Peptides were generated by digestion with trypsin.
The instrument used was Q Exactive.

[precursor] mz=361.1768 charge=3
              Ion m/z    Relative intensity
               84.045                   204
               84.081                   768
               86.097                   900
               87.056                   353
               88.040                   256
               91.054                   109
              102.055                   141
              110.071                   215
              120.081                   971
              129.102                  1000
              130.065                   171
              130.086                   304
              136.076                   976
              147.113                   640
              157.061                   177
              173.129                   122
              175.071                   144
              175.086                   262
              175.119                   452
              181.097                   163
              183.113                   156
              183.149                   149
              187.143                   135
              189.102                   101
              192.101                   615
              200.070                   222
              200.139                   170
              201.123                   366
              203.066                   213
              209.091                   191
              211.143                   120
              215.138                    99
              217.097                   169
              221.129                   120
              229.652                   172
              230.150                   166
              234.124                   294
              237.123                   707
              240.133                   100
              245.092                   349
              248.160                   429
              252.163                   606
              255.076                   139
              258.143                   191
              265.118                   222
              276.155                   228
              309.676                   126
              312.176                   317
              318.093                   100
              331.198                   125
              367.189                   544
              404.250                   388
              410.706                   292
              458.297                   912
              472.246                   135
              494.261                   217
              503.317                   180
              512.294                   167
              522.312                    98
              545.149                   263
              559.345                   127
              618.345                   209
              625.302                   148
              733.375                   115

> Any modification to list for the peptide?
Modifications to report: none.

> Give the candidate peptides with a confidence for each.
NFSDDVKEK 0.99

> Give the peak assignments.
imm E-H2O at 84.045; imm K-NH3 at 84.081; a1 at 87.056; imm D at 88.040; imm E at 102.055; imm F at 120.081; y1-H2O at 129.102; y1-NH3 at 130.086; y1 at 147.113; a2 at 234.124; b2-NH3 at 245.092; y4++ at 252.163; y2-H2O at 258.143; y2 at 276.155; y5++ at 309.676; SDD internal at 318.093; y6++ at 367.189; y3 at 404.250; y7++ at 410.706; y4 at 503.317; y5 at 618.345; y6 at 733.375

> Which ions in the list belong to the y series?
y1, y2, y3, y4, y5, y6 and y7.

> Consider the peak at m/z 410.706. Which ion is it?
m/z 410.706 corresponds to y7++, i.e. the last 7 residues (SDDVKEK), charge 2+.

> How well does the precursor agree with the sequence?
Calculated m/z: 361.1769; error: -0.2 ppm.